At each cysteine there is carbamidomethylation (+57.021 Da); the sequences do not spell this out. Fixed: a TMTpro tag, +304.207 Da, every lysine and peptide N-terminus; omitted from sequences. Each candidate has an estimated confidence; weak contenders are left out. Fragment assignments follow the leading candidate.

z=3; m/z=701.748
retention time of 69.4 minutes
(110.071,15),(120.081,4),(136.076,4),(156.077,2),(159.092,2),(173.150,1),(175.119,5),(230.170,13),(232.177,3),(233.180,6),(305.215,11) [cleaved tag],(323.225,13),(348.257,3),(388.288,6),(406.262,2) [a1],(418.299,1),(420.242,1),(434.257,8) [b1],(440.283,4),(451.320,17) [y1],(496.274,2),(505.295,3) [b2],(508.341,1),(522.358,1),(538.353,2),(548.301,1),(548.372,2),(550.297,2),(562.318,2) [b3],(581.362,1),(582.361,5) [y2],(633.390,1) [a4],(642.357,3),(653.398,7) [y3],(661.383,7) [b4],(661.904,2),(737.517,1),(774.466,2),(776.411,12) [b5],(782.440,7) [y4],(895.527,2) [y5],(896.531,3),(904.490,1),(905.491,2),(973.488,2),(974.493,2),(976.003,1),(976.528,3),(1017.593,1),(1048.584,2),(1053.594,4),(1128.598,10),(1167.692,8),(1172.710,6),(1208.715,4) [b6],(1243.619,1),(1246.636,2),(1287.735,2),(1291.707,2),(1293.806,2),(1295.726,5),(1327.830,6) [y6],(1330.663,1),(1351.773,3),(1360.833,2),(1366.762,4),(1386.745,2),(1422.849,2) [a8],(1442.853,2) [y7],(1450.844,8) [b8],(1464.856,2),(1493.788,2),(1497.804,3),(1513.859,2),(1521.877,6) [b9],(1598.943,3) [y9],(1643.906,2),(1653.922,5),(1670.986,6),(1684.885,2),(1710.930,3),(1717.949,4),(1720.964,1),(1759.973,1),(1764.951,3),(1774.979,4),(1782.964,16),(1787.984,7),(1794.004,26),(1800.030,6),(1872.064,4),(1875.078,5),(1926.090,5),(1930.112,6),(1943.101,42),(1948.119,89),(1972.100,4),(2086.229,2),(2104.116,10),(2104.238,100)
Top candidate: EAGVDKLEAMK, 99%
PTMs: only the fixed ones
Calculated monoisotopic mass: 2102.2227 Da
Matched intensity: 18%
Bonds covered: 10 of 10
Protein's organism: Rattus norvegicus
Precursor neutral mass: 2102.222 Da
Order not fixed by the main ion series: none

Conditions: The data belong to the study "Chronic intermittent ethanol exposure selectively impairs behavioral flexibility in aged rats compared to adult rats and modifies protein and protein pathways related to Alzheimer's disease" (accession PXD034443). Sample: Rattus norvegicus. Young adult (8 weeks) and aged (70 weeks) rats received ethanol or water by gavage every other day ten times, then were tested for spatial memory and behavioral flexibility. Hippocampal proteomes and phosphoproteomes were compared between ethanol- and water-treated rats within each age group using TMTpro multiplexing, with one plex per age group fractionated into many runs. Sample details: material: hippocampus; time: young adult (8 weeks old at start); tmt mix: ethanol gavage and water gavage rats; fraction: 2. Protein digestion was performed with trypsin. Instrument used: Q Exactive HF.